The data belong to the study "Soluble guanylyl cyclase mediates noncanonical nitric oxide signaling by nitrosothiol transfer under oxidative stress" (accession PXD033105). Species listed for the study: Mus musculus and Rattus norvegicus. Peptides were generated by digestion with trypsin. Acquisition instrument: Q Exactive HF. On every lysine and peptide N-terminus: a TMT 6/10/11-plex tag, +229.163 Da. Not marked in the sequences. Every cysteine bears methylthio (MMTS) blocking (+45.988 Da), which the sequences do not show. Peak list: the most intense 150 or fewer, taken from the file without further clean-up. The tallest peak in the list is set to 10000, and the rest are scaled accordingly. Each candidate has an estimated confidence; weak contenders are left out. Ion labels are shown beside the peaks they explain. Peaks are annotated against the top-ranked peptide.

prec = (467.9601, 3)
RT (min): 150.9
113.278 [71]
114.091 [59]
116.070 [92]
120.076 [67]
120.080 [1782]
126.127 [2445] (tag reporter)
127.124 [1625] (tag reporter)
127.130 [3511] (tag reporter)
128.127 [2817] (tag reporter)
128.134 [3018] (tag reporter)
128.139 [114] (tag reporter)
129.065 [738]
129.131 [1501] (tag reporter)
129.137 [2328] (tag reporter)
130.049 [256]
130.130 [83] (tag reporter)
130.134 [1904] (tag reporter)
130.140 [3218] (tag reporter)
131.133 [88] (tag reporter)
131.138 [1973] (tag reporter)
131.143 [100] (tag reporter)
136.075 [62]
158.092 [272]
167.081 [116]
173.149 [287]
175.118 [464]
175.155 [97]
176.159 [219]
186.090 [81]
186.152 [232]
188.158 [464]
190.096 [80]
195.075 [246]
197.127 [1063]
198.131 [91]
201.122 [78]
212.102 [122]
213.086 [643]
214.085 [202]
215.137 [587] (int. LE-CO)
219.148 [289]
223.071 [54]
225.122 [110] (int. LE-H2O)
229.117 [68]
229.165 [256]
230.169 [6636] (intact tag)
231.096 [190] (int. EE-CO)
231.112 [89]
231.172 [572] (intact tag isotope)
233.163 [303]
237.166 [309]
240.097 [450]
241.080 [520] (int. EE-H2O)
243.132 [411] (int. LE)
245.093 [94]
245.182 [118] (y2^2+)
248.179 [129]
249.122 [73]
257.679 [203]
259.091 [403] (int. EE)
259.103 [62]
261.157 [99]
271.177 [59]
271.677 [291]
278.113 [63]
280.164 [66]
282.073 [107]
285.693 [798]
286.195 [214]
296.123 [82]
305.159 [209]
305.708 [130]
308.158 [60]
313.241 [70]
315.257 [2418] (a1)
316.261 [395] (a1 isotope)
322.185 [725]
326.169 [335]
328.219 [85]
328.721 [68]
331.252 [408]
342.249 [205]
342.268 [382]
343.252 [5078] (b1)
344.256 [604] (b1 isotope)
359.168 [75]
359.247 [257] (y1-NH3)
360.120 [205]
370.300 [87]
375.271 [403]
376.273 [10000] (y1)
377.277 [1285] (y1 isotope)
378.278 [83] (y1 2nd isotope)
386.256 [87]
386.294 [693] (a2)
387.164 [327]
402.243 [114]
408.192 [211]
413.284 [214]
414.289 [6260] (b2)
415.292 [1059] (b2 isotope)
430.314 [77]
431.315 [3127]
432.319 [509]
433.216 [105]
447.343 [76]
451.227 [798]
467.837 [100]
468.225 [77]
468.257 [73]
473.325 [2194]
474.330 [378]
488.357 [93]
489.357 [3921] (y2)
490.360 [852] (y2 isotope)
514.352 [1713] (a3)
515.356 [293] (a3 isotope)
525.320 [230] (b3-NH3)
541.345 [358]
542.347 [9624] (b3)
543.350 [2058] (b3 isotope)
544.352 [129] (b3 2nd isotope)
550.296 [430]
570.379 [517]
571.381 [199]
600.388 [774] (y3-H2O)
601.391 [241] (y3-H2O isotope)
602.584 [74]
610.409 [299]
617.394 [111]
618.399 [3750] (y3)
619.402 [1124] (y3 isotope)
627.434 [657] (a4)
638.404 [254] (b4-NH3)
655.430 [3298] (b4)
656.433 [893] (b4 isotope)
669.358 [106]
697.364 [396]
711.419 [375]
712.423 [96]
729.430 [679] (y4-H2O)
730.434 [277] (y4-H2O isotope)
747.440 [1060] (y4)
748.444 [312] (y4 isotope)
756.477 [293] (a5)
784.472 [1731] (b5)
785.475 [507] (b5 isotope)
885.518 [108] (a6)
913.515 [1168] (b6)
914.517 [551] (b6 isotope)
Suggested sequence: IAQLEEIK [high]
Modifications: only the fixed ones
Theoretical neutral mass: 1400.8645 Da
Precursor mass error: -4.3 ppm